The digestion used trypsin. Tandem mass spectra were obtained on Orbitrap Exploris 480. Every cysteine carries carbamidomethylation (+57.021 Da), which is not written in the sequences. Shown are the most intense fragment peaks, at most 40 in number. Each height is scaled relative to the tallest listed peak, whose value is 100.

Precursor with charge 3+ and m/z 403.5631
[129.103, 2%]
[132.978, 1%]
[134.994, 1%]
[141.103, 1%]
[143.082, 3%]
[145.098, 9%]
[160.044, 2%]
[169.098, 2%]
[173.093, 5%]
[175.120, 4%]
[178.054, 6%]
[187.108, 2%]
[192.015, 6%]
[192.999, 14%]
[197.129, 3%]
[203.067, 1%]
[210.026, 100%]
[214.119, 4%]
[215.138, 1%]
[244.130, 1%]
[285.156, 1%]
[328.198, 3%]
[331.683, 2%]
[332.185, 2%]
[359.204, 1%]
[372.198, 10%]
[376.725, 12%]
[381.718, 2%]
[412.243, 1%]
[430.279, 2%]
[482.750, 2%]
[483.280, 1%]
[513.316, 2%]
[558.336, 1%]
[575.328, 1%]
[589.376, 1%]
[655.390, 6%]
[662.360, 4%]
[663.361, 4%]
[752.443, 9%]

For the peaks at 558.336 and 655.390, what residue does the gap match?
gap=97.054; residue=proline (P); residue mass=97.053

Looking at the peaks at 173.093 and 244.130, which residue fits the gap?
Peak-to-peak difference 71.037; matches alanine (A), residue mass 71.037.

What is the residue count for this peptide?
It contains 13 residues.

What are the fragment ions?
376.725 y7^2+ | 145.098 a2 | 752.443 y7 | 655.390 y6 | 173.093 b2 | 214.119 internal AAA | 175.120 y1 | 328.198 y6^2+ | 244.130 b3 | 558.336 y5 | 359.204 y3 | 412.243 y8^2+ | 483.280 y10^2+ | 285.156 internal AAAA

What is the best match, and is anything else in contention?
TAAAAAPPAKPSR, near certain

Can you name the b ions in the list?
b2 and b3.

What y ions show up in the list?
y1, y3, y5, y6, y7, y8 and y10.

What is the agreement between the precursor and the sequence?
Using the theoretical m/z of 403.5630, one obtains an error of +0.1 ppm.